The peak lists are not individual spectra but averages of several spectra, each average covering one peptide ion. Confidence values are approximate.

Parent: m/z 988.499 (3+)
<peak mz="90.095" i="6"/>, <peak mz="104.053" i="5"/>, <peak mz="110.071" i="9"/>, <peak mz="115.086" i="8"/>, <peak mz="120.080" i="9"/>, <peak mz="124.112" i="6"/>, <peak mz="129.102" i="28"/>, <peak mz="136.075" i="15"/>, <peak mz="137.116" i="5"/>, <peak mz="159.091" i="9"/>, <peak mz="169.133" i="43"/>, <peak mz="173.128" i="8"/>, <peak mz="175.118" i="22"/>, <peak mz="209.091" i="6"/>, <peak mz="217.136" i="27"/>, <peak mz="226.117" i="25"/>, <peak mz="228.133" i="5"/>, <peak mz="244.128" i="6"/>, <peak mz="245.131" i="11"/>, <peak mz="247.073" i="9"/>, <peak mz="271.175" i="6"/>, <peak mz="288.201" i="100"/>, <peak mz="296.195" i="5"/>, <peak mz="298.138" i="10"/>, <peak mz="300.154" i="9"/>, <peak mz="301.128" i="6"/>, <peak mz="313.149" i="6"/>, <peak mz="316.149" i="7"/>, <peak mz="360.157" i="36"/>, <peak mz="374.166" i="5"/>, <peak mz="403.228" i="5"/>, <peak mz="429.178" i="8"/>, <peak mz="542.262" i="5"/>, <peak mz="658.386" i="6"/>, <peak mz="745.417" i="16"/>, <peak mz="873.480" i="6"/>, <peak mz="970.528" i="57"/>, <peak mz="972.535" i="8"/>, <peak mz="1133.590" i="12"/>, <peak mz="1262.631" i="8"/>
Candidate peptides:
1) LMDLSINKN[+0.9840]WIDKEEYPQSAAIDLR - 45%
2) LMDLSIN[+0.9840]KNWIDKEEYPQSAAIDLR - 40%
Peak annotations, taking the likeliest candidate:
y2: 288.201
y9: 970.528
b3: 360.157
a2: 217.136
int. PQ: 226.117
y1: 175.118
y7: 745.417
immonium Y: 136.075
y10: 1133.590
b2: 245.131
int. DLS-H2O: 298.138
int. AID: 300.154
int. MD: 247.073
immonium W: 159.091
y11: 1262.631
int. DLS: 316.149
int. PQS: 313.149
y8: 873.480
y6: 658.386
y2-NH3: 271.175
int. KN[+0.9840]: 244.128
y3: 403.228
immonium M: 104.053
int. IN: 228.133
b5-H2O: 542.262

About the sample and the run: The sample under study is from Escherichia coli. Fragmented using HCD.